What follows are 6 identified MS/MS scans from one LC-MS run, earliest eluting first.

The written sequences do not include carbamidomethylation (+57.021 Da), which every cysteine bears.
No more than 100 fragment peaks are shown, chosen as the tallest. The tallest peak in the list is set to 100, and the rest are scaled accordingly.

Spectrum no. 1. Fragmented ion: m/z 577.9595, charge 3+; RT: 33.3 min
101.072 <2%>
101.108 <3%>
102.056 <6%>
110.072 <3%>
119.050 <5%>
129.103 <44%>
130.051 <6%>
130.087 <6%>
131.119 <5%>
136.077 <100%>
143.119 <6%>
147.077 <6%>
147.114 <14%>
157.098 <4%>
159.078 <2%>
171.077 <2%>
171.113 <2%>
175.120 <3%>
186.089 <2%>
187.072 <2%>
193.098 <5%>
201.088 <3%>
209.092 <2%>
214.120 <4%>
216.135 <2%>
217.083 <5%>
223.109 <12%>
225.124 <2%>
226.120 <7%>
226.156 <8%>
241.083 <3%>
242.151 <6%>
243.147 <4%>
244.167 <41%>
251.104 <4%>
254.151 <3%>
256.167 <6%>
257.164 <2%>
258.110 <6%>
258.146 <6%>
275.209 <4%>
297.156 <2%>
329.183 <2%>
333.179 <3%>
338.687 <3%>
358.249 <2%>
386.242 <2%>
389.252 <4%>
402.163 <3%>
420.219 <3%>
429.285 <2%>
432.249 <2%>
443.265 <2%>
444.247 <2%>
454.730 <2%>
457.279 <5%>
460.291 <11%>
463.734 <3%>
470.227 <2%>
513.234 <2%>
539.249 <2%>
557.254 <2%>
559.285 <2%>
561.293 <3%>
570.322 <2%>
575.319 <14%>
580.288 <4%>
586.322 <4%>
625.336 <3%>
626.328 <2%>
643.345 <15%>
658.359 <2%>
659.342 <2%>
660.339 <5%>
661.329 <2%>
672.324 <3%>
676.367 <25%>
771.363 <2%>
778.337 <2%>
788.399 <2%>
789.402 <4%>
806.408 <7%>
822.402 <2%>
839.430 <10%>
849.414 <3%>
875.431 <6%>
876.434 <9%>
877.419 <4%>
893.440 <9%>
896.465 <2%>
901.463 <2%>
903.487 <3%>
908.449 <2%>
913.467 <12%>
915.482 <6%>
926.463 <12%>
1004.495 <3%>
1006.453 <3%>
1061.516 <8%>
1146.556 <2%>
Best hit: KSGLAEGYSYTDANKK
Posterior probability: 99%
Organism: Candida albicans
Stretches of unproven order: K1-S2, G3-L4
Peak assignments:
ion	m/z
y1	147.114
y2	275.209
y3	389.252
y4	460.291
y5	575.319
y6	676.367
y6²⁺	338.687
y7	839.430
y7²⁺	420.219
y8	926.463
y8²⁺	463.734
y10	1146.556
b2	216.135
b4	386.242
b5	457.279
b6	586.322
b7	643.345
b8	806.408
b9	893.440
y1-H2O	129.103
y1-NH3	130.087
y4-NH3	443.265
y6-H2O	658.359
y6-NH3	659.342
y7-NH3	822.402
y8-H2O	908.449
y8-H2O²⁺	454.730
b7-H2O	625.336
b8-H2O	788.399
b9-H2O	875.431
a1	101.108
a4	358.249
a5	429.285
internal GL-CO	143.119
internal EG-CO	159.078
internal GL	171.113
internal AN	186.089
internal EG	187.072
internal AE	201.088
internal TD	217.083
internal YS-CO	223.109
internal GLA	242.151
internal NK	243.147
internal YS	251.104
internal AEG	258.110
internal SGL	258.146
internal SGLA	329.183
internal TDAN	402.163
imm. E	102.056
imm. Y	136.077

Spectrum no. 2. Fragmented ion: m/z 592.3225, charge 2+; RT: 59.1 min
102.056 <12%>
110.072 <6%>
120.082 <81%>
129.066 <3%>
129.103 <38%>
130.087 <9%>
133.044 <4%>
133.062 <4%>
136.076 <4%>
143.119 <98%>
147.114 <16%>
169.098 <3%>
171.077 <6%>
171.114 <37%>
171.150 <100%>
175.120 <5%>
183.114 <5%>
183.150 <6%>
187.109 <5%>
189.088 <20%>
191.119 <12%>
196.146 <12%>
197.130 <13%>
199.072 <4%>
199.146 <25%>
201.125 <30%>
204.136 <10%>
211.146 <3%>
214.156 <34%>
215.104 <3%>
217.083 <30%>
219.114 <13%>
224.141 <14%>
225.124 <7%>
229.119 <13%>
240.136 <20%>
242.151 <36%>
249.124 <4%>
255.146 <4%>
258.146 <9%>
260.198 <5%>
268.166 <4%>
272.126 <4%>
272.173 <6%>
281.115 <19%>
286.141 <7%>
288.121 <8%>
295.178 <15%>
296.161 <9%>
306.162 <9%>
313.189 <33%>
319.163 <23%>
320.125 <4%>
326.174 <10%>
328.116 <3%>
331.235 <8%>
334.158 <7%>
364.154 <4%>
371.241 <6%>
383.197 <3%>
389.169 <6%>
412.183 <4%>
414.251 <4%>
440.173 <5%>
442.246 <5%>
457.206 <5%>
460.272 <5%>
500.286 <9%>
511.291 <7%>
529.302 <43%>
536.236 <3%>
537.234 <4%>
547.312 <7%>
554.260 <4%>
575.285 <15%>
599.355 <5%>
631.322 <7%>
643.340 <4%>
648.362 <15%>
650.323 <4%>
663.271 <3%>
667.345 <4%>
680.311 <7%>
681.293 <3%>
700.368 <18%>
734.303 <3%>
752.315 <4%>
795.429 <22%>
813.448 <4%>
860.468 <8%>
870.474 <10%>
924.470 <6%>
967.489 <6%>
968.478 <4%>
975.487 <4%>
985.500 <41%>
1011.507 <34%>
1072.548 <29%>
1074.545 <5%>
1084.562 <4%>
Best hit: VVDGLGNPIDGK
Posterior probability: 99%
Organism: Candida albicans
Stretches of unproven order: P8-I9
Peak assignments:
ion	m/z
y1	147.114
y2	204.136
y3	319.163
y5	529.302
y6	643.340
y7	700.368
y8	813.448
y9	870.474
y10	985.500
y11	1084.562
b2	199.146
y1-H2O	129.103
y1-NH3	130.087
y2-NH3	187.109
y5-H2O	511.291
y10-H2O	967.489
y10-NH3	968.478
b3-H2O	296.161
a2	171.150
internal VDG	272.126
internal DGL	286.141
internal PID	326.174
internal PIDG	383.197
Probably mixed in: VESEEKPDGGFVEVPR/3 at m/z 591.96, with y1 175.120, b2 229.119, y2 272.173, y3 371.241, y4 500.286, y5 599.355, y8 860.468, y10 1072.548

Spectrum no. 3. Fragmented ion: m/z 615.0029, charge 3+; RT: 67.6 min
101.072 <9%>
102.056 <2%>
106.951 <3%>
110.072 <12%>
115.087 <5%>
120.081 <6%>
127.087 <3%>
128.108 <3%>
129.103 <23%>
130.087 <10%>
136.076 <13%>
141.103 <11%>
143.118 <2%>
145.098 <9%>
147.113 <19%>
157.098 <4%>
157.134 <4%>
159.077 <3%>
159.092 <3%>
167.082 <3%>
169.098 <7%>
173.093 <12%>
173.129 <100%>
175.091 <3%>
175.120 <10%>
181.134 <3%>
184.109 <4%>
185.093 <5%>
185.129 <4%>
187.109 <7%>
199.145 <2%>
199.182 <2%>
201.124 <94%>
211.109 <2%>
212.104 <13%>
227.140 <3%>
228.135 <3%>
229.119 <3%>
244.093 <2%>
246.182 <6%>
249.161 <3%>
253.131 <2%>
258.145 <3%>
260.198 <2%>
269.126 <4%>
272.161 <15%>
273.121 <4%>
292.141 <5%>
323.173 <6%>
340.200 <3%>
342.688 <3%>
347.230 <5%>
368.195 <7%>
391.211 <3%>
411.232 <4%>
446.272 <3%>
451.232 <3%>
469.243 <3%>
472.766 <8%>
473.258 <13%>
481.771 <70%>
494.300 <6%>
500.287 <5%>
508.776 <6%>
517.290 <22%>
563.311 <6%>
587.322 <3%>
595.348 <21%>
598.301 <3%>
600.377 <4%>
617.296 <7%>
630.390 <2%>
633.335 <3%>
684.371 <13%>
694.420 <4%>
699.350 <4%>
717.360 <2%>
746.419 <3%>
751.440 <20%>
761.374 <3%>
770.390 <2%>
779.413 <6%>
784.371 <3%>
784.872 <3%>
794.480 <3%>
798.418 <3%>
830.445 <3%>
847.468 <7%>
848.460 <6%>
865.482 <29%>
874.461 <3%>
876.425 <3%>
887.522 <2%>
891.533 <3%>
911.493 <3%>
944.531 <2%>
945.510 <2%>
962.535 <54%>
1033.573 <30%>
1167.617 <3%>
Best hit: TAIPGHVQQGGLPSPIDR
Posterior probability: 90%
Stretches of unproven order: T1-A2, P4-V7, G10-L12, P15-D17
Peak assignments:
ion	m/z
y1	175.120
y4	500.287
y5	587.322
y6	684.371
y6²⁺	342.688
y9	911.493
y11	1167.617
y15²⁺	779.413
b2	173.093
y2-NH3	273.121
a2	145.098
imm. Q	101.072
imm. H	110.072

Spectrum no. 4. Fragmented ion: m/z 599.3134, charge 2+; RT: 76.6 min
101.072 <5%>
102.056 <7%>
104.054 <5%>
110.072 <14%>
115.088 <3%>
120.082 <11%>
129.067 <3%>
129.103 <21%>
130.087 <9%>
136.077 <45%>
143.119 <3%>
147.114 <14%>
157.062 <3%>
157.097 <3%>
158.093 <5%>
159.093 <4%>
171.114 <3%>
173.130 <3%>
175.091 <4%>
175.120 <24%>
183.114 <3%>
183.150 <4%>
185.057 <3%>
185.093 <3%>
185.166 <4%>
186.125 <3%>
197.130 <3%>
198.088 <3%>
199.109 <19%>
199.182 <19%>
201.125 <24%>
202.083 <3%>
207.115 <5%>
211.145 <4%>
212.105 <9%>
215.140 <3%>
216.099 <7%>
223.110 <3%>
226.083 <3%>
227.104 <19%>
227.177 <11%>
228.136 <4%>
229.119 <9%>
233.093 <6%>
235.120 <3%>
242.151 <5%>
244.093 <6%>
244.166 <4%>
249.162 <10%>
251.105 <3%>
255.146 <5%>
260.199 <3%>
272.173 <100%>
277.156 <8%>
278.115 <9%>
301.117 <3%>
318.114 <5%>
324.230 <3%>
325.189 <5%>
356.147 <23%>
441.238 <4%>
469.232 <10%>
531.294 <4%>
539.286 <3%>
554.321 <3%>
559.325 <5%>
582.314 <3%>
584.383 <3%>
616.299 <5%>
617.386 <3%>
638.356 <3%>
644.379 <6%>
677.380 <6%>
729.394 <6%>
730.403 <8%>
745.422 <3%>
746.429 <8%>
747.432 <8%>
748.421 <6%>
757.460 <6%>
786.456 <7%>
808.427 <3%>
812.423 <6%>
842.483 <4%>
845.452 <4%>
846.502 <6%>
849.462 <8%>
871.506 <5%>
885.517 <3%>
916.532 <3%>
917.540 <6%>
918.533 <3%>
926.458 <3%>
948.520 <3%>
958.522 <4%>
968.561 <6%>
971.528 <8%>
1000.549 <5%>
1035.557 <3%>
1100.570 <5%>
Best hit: NDPNLLENIR
Posterior probability: 90%
Organism: Candida albicans
Stretches of unproven order: N1-D2, E7-I9
Peak assignments:
ion	m/z
y1	175.120
y4	531.294
y5	644.379
y6	757.460
y7	871.506
y8	968.561
y1-NH3	158.093
a2	202.083
imm. E	102.056

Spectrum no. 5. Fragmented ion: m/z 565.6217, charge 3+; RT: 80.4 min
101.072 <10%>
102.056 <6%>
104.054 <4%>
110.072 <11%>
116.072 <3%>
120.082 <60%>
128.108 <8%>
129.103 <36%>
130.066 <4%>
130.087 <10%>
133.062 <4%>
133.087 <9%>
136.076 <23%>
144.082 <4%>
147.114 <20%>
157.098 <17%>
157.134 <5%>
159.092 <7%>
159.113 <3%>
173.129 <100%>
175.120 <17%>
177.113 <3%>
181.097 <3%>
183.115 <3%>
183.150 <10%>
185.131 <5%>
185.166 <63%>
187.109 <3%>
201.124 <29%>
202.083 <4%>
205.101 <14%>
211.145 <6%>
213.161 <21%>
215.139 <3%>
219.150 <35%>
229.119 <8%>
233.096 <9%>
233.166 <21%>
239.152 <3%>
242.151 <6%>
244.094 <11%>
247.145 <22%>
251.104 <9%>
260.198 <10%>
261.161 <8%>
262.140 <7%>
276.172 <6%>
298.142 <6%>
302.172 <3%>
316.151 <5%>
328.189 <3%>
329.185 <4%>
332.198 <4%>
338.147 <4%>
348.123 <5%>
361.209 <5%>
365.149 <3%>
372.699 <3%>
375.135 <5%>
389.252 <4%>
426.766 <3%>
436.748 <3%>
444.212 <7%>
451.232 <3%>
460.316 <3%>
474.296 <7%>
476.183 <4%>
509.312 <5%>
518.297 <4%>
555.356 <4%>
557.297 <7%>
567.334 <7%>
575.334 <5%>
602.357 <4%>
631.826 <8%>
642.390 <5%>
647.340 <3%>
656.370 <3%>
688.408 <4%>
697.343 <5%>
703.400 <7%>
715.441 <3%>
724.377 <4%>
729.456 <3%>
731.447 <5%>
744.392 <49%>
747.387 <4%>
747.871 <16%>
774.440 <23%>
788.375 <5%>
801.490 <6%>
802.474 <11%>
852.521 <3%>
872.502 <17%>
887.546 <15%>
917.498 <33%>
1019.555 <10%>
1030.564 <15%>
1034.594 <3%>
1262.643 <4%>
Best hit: SITMDQFKPEETLR
Posterior probability: 99%
Organism: Candida albicans
Stretches of unproven order: S1-I2, D5-Q6, T12-L13
Peak assignments:
ion	m/z
y1	175.120
y3	389.252
y4	518.297
y5	647.340
y6	744.392
y6²⁺	372.699
y7²⁺	436.748
y8	1019.555
y10	1262.643
y10²⁺	631.826
y11²⁺	697.343
y12²⁺	747.871
b2	201.124
b3	302.172
b2-H2O	183.115
a2	173.129
internal TMD	348.123
internal MDQ	375.135
internal TMDQ	476.183
imm. Q	101.072
imm. E	102.056
imm. M	104.054
imm. F	120.082
Probably mixed in: VLDSLQLVDK/2 at m/z 565.33, with y1 147.114, b2 213.161, y2 262.140, b3 328.189, y3 361.209, y4 474.296, y5 602.357, y6 715.441, y7 802.474, y8 917.498

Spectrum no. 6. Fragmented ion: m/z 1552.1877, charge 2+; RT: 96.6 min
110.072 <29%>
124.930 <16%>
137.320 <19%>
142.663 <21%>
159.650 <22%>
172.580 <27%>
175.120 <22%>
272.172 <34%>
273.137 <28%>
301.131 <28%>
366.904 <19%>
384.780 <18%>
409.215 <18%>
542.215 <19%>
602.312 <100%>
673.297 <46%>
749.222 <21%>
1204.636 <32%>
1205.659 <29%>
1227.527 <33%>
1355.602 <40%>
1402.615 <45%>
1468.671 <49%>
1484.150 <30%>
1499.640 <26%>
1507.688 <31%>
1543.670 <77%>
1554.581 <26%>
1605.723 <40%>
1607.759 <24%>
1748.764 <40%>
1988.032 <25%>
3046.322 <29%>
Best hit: HYKEDCIEEFFHLQHCVNDCVAPR
Posterior probability: 90%
Organism: Candida albicans
Stretches of unproven order: H1-Y2, K3-D5, C6-F11, H15-D19, C20-A22
Peak assignments:
ion	m/z
y1	175.120
y2	272.172
y5	602.312
y10	1227.527
y11	1355.602
y12	1468.671
y13	1605.723
b2	301.131
b5	673.297
b13	1748.764
a2	273.137
prec-NH3²⁺	1543.670
imm. H	110.072

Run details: Species sampled: Candida albicans. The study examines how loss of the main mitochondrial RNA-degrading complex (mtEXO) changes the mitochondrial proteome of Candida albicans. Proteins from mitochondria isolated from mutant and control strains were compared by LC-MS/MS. Peptides were generated by digestion with trypsin. Precursors were fragmented using HCD; instrument: LTQ Orbitrap Elite.